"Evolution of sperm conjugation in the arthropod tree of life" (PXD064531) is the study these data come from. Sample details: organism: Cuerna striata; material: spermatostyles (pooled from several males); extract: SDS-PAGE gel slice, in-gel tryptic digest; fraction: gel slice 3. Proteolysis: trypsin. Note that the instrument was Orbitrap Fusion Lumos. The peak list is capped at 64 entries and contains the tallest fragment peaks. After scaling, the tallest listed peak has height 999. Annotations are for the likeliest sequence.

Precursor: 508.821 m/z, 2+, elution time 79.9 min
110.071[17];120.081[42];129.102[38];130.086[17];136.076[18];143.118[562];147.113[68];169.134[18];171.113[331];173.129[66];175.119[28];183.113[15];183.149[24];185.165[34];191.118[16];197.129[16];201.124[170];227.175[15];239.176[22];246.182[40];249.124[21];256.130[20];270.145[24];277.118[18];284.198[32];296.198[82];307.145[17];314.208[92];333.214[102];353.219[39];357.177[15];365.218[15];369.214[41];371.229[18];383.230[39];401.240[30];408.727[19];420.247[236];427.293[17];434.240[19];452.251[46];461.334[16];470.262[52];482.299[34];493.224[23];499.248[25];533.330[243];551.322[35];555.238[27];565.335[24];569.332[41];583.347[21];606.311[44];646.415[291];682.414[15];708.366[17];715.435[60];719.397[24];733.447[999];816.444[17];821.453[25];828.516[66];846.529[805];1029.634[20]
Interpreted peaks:
ion	m/z
y1-H2O	129.102
y1-NH3	130.086
a2	143.118
y1	147.113
b2	171.113
int(IS-CO)	173.129
int(IS-H2O)	183.113
int(IS)	201.124
int(LL)	227.175
y2	246.182
b3	284.198
int(ISL-H2O)	296.198
int(ISL)	314.208
y3	333.214
b4-H2O	353.219
b4	371.229
int(SLLS)	401.240
y4	420.247
int(ISLL)	427.293
y5	533.330
y6	646.415
y7-H2O	715.435
y7	733.447
y8-H2O	828.516
y8	846.529
Top hit: AVISLLSSVK
Reliability: 99%
Modified residues: none
Formula: C46H85N11O14
Theoretical neutral mass: 1015.6277 Da
Share of listed intensity explained: 82%
Cleavages seen: 8 of 9
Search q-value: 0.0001
Measured neutral mass: 1015.627 Da
Order not fixed by the main ion series: A1-V2